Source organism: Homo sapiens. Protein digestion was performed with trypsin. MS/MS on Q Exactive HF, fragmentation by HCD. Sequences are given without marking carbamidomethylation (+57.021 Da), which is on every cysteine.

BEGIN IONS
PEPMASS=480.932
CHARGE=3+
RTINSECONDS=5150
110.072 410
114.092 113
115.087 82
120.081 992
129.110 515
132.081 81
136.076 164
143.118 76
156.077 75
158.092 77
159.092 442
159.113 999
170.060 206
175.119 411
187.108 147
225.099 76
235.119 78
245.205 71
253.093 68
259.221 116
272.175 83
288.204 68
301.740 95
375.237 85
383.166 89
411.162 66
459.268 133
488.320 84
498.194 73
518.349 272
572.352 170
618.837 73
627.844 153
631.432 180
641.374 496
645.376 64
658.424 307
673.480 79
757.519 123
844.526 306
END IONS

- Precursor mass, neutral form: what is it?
  It is 1439.774 Da, since (m/z − 1.00728) × 3 gives that value.

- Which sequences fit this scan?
  SVASDHSVGLLSLR (confidence 0.99)

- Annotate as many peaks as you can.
  175.119 y(1); 288.204 y(2); 375.237 y(3); 488.320 y(4); 658.424 y(6); 844.526 y(8); 627.844 y(12) 2+; 187.108 b(2); 158.092 y(1)-NH3; 618.837 y(12)-H2O 2+; 159.113 a(2); 411.162 int. ASDH; 110.072 Imm-H